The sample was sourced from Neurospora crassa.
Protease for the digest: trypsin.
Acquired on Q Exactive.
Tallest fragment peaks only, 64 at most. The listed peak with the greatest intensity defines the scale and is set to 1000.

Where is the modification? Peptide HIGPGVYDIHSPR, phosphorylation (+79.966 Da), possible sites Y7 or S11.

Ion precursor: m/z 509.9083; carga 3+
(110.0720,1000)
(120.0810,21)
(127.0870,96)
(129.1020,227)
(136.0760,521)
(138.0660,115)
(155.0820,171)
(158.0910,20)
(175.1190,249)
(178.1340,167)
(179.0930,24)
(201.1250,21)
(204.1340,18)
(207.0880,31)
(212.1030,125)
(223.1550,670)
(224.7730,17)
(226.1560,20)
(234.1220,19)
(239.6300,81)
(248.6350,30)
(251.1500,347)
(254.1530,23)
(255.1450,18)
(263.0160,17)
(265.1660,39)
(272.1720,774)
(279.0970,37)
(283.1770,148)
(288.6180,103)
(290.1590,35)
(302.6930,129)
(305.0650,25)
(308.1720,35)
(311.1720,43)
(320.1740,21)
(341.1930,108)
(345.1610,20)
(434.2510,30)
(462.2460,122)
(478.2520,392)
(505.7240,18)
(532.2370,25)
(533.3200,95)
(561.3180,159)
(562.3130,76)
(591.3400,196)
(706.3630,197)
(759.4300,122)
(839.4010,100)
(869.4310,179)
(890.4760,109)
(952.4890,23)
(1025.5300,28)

On the basis of y(4) 2+ at 288.6180, b(8) at 839.4010 and b(9) at 952.4890, the site that fits is S11, not Y7. Site: S11. Peptide: HIGPGVYDIHS[Phospho]PR.

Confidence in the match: confident
What each peak is: {"H immonium": 110.0720, "y(2)": 272.1720, "a(2)": 223.1550, "Y immonium": 136.0760, "y(4)-H3PO4": 478.2520, "b(2)": 251.1500, "y(1)": 175.1190, "b(7)-H2O": 706.3630, "y(5)-H3PO4": 591.3400, "y(7)-H3PO4": 869.4310, "int. GP": 155.0820, "b(6)": 561.3180, "int. GPG": 212.1030, "b(5)": 462.2460, "y(3)-H3PO4": 341.1930, "y(4) 2+": 288.6180, "b(8)": 839.4010, "int. GP-CO": 127.0870, "a(6)": 533.3200, "y(4)-H3PO4 2+": 239.6300, "int. GPGV": 311.1720, "int. YD": 279.0970, "b(3)": 308.1720, "b(3)-H2O": 290.1590, "a(5)": 434.2510, "int. PGVYD": 532.2370, "int. HS[Phospho]": 305.0650, "b(9)": 952.4890, "y(5) 2+": 345.1610, "y(1)-NH3": 158.0910, "y(2)-NH3": 255.1450}